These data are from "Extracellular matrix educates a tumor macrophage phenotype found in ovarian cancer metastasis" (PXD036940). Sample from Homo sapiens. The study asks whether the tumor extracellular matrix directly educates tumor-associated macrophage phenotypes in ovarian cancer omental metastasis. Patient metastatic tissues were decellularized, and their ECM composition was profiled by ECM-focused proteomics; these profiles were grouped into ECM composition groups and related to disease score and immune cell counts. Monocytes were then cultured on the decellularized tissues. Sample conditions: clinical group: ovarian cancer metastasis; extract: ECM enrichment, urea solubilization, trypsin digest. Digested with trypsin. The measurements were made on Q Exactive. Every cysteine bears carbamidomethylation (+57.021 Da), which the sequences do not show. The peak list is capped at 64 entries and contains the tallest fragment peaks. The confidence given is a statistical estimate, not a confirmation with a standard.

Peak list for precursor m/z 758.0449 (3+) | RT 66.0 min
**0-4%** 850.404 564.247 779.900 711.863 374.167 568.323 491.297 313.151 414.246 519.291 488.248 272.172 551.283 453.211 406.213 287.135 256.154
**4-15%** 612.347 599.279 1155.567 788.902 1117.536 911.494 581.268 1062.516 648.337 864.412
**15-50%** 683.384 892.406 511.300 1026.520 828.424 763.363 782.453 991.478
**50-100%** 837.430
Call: SAQSPGAPPGPGLEDEVATPAAPR
Chance of being right: 0.99
Mods: none
Elemental formula: C97H154N28O35
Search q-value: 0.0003
Species: Homo sapiens
Precursor neutral mass: 2271.113 Da
Ion assignments:
272.172,y2
414.246,y4
511.300,y5
256.154,y5++
612.347,y6
683.384,y7
782.453,y8
911.494,y9
1026.520,y10
1155.567,y11
711.863,y14++
788.902,y16++
837.430,y17++
287.135,b3
374.167,b4
599.279,b7
850.404,b10
779.900,y16-H2O++
828.424,y17-H2O++
453.211,b5-H2O
581.268,b7-H2O
313.151,internal-QSP
519.291,internal-PPGPGL
551.283,internal-PGPGLE